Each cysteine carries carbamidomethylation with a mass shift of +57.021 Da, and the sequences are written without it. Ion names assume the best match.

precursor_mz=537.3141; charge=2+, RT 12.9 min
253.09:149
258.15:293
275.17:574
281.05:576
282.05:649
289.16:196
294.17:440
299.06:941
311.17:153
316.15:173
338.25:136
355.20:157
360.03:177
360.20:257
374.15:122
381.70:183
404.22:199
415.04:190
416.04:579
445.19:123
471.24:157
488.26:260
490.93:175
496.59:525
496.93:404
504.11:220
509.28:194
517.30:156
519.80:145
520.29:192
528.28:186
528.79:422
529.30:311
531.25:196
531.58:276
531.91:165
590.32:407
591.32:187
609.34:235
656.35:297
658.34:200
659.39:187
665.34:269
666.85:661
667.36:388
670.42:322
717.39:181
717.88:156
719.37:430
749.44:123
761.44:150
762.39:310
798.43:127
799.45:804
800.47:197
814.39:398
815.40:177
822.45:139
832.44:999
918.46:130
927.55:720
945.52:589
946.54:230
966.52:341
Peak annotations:
- 258.15: y2-NH3
- 275.17: y2
- 316.15: internal ESV
- 404.22: y3
- 445.19: internal ESVE
- 590.32: y5
- 670.42: b6
- 719.37: y6
- 799.45: b7
- 815.40: y7-NH3
- 832.44: y7
- 927.55: b8
- 945.52: y8
Best hit: KLLESVEKQ
Probability: 0.99
Next best: none in contention
Precursor error: +0.8 ppm
Matched intensity: 30%
Source protein: Uncharacterized protein (MXAN_7038, Q1CWS2)
Position in protein: 222-230
Order not fixed by the main ion series: S5-V6

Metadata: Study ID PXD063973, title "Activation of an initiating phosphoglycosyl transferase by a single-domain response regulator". organism=Myxococcus xanthus DK 1622. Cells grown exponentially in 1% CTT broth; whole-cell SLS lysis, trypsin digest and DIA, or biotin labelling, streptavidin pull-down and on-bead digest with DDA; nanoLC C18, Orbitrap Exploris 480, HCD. Sample details: strain: DK1622 background; material: cells. The peptides result from digestion with trypsin. Mass spectrometer Orbitrap Exploris 480, fragmentation HCD.